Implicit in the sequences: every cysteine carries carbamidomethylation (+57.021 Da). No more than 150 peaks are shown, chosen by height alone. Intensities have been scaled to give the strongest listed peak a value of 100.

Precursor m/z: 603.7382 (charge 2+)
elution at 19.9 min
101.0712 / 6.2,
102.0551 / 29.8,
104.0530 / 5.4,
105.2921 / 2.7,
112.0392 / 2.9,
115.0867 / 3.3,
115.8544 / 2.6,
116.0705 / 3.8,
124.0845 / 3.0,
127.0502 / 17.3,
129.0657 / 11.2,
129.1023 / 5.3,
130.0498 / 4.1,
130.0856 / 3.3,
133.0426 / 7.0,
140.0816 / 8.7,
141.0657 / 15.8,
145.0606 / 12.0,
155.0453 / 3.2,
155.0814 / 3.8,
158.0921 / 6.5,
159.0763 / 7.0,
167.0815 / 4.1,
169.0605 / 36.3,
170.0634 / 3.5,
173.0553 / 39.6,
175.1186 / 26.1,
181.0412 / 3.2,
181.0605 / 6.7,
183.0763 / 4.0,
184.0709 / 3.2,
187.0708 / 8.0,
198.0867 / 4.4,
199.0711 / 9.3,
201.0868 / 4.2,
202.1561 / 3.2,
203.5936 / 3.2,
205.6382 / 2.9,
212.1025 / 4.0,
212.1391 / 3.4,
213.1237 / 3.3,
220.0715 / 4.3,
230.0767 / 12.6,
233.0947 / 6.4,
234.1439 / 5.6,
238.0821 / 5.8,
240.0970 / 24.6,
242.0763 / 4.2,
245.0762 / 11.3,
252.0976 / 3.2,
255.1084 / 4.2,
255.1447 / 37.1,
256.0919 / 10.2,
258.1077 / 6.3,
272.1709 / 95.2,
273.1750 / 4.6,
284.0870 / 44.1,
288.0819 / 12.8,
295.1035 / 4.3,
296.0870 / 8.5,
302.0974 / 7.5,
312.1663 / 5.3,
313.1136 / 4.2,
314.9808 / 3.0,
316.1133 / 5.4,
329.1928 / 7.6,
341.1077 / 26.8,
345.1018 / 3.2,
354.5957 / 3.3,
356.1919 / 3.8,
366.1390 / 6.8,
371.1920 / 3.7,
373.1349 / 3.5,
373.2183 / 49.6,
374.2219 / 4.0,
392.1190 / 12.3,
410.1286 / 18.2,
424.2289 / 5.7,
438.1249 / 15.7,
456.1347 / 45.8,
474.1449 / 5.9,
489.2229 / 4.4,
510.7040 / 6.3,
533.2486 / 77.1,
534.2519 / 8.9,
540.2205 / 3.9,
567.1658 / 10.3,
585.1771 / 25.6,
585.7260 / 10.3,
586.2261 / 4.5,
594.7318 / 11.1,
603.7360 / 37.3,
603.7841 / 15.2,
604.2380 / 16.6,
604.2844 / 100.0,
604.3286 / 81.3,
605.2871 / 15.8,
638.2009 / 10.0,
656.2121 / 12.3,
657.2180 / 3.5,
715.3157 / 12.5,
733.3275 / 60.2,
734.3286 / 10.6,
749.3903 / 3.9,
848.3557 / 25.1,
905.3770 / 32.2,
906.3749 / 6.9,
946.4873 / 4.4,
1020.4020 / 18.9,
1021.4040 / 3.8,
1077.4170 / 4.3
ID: EGDGDEACTPR
Conf.: 99%
Competing matches: nothing close
Modifications: only the fixed ones | Molecular formula: C45H71N15O22S | Monoisotopic mass: 1205.4619 Da | Mass error: -0.0 ppm | Bond coverage: 9 of 10 | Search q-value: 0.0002 | From protein: Phosphoglycerate mutase family protein (Bm6322, A0A4E9FJB8) | Neutral mass: 1205.462 Da | Order not fixed by the main ion series: E6-A7
Ion assignments: 102.06 (a1), 133.04 (imm. C(cam)), 145.06 (int(GD-CO)), 158.09 (y1-NH3), 159.08 (a2), 169.06 (b2-H2O), 170.06 (b2-H2O iso1), 173.06 (int(GD)), 175.12 (y1), 183.08 (int(EA-H2O)), 187.07 (b2), 201.09 (int(EA)), 230.08 (int(GDG)), 245.08 (int(DE)), 255.14 (y2-NH3), 272.17 (y2), 273.18 (y2 iso1), 284.09 (b3-H2O), 288.08 (int(DGD)), 302.10 (b3), 316.11 (int(DEA)), 341.11 (b4-H2O), 345.10 (int(GDGD)), 356.19 (y3-NH3), 373.13 (int(GDEA)), 373.22 (y3), 374.22 (y3 iso1), 456.13 (b5-H2O), 474.14 (b5), 510.70 (y9(2+)), 533.25 (y4), 534.25 (y4 iso1), 585.18 (b6-H2O), 594.73 (p-H2O(2+)), 603.74 (p(2+)), 604.24 (p(2+) iso1), 656.21 (b7-H2O), 657.22 (b7-H2O iso1), 715.32 (y6-H2O), 733.33 (y6), 734.33 (y6 iso1), 848.36 (y7), 905.38 (y8), 906.37 (y8 iso1), 1020.40 (y9), 1021.40 (y9 iso1), 1077.42 (y10)

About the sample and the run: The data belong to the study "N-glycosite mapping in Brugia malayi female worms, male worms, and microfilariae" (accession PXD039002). The specimen is from Brugia malayi. Worm lysis in SDS/DTT, FASP trypsin digestion, optional Fbs1-GYR N-glycopeptide enrichment, PNGase F deglycosylation in 18O water; nanoLC C18 (Aurora 25 cm) 180 min gradient, Q Exactive, top-10 stepped-energy HCD, technical triplicates. Conditions of this sample: material: whole worms; time: adult male; treatment: PNGase F deglycosylation in 18O water; extract: total tryptic peptides (no enrichment). The digesting enzyme was trypsin. Acquired on Q Exactive.